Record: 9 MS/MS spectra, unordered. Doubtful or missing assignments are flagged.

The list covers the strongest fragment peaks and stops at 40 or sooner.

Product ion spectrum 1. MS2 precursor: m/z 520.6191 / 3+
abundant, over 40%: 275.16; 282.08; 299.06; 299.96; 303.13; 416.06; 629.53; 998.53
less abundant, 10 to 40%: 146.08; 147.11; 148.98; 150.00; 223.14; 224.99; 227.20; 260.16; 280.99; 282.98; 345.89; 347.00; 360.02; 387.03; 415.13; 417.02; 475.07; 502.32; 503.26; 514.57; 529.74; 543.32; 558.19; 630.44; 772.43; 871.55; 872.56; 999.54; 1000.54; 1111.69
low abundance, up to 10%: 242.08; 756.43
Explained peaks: 275.16 (a2), 629.53 (y11^2+), 303.13 (b2), 260.16 (y2), 147.11 (y1), 146.08 (a1), 871.55 (y7), 502.32 (y4), 543.32 (y9^2+), 772.43 (y6), 475.07 (b4), 514.57 (p-H2O^3+), 360.02 (b3), 558.19 (b5-H2O), 872.56 (y7 13C), 529.74 (b9^2+), 387.03 (y6^2+)
Peptide call: [Delta:H(2)C(2)]-FEGDTLVNRIELK (confidence 0.80)

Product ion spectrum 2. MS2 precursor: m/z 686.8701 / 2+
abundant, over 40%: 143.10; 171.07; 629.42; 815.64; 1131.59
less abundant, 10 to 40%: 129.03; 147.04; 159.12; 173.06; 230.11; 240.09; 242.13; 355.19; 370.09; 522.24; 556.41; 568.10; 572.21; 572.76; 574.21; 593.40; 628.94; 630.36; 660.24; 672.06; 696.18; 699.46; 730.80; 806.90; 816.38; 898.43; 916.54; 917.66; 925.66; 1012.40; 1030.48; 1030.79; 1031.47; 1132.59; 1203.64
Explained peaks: 629.42 (y6), 171.07 (b2), 815.64 (y7), 143.10 (a2), 1131.59 (y10), 159.12 (immonium W), 916.54 (y8), 1030.79 (y9), 1132.59 (y10 13C), 572.21 (y5), 630.36 (y6 13C), 242.13 (b3), 898.43 (y8-H2O)
Peptide call: AVATNTWGAVNLR (confidence 0.99)
Cleavage: one end was not made by the enzyme

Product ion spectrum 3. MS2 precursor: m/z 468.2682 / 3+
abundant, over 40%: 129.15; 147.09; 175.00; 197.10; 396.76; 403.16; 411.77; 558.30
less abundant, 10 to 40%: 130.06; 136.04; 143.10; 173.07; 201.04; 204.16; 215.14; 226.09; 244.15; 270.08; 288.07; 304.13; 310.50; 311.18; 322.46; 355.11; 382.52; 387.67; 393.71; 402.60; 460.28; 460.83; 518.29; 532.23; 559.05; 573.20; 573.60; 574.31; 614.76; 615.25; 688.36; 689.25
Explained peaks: 147.09 (y1), 403.16 (y4), 175.00 (b2), 558.30 (y10^2+), 615.25 (y11^2+), 518.29 (y5), 288.07 (b3), 270.08 (b3-H2O), 688.36 (y7)
Peptide call: SSLLEK[Carbamidomethyl]GLDGAKK (confidence 0.50); SSLLE[Carbamidomethyl]KGLDGAKK (confidence 0.20)

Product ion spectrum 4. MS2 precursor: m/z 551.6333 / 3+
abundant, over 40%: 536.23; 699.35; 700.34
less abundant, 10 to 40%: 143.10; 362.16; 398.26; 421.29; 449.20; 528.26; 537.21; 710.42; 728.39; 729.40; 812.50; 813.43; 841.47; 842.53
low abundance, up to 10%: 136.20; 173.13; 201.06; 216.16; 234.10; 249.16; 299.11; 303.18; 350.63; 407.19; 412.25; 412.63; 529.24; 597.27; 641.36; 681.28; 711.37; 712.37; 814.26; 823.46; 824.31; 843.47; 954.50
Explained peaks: 699.35 (y7), 536.23 (y6), 700.34 (y7 13C), 812.50 (y8), 841.47 (b7), 728.39 (b6), 813.43 (y8 13C), 710.42 (b13^2+ or b6-H2O), 537.21 (y6 13C), 449.20 (y5), 842.53 (b7 13C), 421.29 (b7^2+), 362.16 (y4), 729.40 (b6 13C), 528.26 (b4), 412.25 (b7-H2O^2+), 234.10 (y2), 136.20 (immonium Y), 823.46 (b7-H2O), 216.16 (y2-H2O), 299.11 (b2), 350.63 (y7^2+), 954.50 (b8), 407.19 (y8^2+), 681.28 (y7-H2O), 641.36 (b5)
Peptide call: LK[Carbamidomethyl]NDISLLYSSGASK (confidence 0.60); [Carbamidomethyl]-LKNDISLLYSSGASK (confidence 0.05)

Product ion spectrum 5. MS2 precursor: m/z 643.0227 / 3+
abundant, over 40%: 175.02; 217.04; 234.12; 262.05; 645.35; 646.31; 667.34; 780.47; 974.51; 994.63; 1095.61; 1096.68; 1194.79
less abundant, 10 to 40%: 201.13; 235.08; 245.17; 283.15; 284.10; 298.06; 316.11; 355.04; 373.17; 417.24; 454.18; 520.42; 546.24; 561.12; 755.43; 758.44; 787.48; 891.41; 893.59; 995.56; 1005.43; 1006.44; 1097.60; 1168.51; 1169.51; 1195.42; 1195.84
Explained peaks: 234.12 (y2), 1194.79 (y10), 1095.61 (y9), 667.34 (y5), 780.47 (y6), 1096.68 (y9 13C), 262.05 (b2), 994.63 (y8), 893.59 (y7), 891.41 (b16^2+), 995.56 (y8 13C), 755.43 (y13^2+), 245.17 (b2-NH3), 520.42 (y4)
Peptide call: NFGVDTVVTTLIFK[Carbamidomethyl]TSK (confidence 0.70)

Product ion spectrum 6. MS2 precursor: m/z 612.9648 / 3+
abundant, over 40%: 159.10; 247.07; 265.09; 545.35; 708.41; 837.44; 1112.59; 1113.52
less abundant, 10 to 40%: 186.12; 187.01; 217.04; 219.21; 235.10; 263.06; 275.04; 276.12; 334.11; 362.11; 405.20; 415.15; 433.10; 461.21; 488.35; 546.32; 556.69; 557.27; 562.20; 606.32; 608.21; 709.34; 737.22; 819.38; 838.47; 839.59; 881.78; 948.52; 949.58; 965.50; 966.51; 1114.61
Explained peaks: 708.41 (y6), 837.44 (y7), 545.35 (y5), 265.09 (a2), 1112.59 (y9), 1113.52 (y9 13C), 557.27 (y9^2+), 965.50 (y8), 838.47 (y7 13C), 461.21 (b4-H2O), 948.52 (y8-NH3), 186.12 (y1-H2O), 488.35 (y4), 275.04 (b2-H2O), 606.32 (y10^2+), 608.21 (b5-H2O), 546.32 (y5 13C), 709.34 (y6 13C), 737.22 (y12^2+)
Peptide call: EYADFVFQEYGGKVK[Carbamidomethyl] (confidence 0.50); EYADFVFQEYGGK[Carbamidomethyl]VK (confidence 0.20)

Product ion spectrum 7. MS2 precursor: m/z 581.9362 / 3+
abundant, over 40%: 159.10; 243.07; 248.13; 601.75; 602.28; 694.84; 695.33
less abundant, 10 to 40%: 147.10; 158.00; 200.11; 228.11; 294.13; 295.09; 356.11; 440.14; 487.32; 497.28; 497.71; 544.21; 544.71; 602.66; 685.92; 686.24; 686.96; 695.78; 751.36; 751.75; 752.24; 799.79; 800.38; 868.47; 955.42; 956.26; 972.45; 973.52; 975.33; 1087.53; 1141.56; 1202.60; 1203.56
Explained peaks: 694.84 (y12^2+), 601.75 (y11^2+), 243.07 (b3), 159.10 (immonium W), 248.13 (y2), 544.21 (y10^2+), 147.10 (y1), 751.36 (y13^2+), 972.45 (y9), 955.42 (y9-NH3), 1202.60 (y11), 685.92 (y12-H2O^2+), 1087.53 (y10), 356.11 (b4), 973.52 (y9 13C)
Peptide call: GANLWDDGSTH[Carbamidomethyl]DAVTK (confidence 0.30); GANLWDDGSTHD[Carbamidomethyl]AVTK (confidence 0.05)

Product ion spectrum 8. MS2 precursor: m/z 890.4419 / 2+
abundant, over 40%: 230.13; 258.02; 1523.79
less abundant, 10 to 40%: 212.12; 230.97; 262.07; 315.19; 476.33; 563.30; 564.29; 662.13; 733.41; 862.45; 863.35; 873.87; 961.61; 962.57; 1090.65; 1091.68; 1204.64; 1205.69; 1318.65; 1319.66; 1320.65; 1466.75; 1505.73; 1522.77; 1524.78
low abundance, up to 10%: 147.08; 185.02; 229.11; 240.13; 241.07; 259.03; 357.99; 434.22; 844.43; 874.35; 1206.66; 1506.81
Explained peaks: 230.13 (a2), 258.02 (b2), 862.45 (y8), 563.30 (y5), 1522.77 (y14), 315.19 (b3), 961.61 (y9), 733.41 (y7), 863.35 (y8 13C), 1090.65 (y10), 1318.65 (y12), 262.07 (y2), 1204.64 (y11), 564.29 (y5 13C), 476.33 (y4), 1505.73 (y14-NH3), 147.08 (y1), 240.13 (b2-H2O), 1506.81 (y14-NH3 13C), 434.22 (a4), 844.43 (y8-H2O)
Peptide call: [Carbamidomethyl]-SLGFNNEVEAVSTLDK (confidence 0.65)

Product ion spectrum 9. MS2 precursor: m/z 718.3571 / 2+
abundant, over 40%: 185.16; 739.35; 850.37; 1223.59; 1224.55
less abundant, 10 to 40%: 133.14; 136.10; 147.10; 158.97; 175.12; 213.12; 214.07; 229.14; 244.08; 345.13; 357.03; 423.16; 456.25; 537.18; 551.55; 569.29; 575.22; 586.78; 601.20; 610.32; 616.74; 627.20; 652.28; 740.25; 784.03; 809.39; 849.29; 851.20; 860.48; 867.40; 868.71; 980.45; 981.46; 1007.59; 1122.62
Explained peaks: 185.16 (a2), 1223.59 (y10), 739.35 (y6), 850.37 (y7-NH3), 1224.55 (y10 13C), 867.40 (y7), 980.45 (y8), 213.12 (b2), 537.18 (y4), 456.25 (b4), 849.29 (y7-H2O), 652.28 (y5), 740.25 (y6 13C), 981.46 (y8 13C), 851.20 (y7-NH3 13C), 569.29 (b5), 423.16 (y3), 147.10 (y1)
Peptide call: VIDQIQSN[Deamidated]NFEK (confidence 0.85); VIDQIQSNN[Deamidated]FEK (confidence 0.15)

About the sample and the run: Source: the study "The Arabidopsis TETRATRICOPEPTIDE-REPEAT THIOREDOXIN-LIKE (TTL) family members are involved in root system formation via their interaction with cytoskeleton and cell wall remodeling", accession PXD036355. Material from Arabidopsis thaliana was analysed. Protease used: trypsin. Data were collected on Orbitrap Fusion. Fragments were measured at unit resolution, so match them within 0.5 m/z.